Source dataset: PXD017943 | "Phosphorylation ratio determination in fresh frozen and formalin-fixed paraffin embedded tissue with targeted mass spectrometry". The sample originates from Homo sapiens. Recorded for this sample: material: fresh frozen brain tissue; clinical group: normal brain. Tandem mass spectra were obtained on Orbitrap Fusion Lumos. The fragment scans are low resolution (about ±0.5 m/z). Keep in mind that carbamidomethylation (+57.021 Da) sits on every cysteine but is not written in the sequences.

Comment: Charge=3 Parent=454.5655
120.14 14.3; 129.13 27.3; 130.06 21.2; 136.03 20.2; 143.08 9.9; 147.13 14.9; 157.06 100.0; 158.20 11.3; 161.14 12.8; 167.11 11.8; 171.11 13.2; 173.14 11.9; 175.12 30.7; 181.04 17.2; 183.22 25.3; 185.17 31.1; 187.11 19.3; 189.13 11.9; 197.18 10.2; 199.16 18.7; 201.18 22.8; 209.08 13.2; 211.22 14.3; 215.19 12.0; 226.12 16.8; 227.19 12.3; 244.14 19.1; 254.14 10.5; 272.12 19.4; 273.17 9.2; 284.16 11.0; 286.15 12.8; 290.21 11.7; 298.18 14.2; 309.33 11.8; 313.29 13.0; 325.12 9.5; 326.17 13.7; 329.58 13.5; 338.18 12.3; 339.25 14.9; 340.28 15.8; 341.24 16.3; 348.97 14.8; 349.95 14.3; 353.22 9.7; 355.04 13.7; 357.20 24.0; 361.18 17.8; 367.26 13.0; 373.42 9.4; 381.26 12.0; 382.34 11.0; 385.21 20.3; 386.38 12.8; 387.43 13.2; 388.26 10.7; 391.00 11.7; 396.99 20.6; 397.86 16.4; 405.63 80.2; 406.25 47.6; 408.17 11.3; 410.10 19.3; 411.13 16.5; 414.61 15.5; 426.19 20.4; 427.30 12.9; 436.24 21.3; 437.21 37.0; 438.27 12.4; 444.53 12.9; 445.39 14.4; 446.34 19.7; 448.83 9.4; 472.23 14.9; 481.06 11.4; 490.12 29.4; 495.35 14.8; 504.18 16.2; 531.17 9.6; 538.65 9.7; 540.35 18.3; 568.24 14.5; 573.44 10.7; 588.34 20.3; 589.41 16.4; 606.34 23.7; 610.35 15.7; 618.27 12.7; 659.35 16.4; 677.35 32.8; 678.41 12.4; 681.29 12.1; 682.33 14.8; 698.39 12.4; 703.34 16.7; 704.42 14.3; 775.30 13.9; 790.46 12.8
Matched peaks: 120.14 -> imm F, 157.06 -> a2 or y1-H2O, 175.12 -> y1, 185.17 -> b2, 495.35 -> y8 2+, 606.34 -> y5-H3PO4, 775.30 -> y6
Suggested sequence: AITSTLASS(+79.97)FKR 0.80 / AITSTLAS(+79.97)SFKR 0.20
The peaks do not settle the modification site.
Source protein: Glutamate receptor ionotropic, NMDA 1 (GRIN1, Q05586)
Location: 882-893
Taxon: Homo sapiens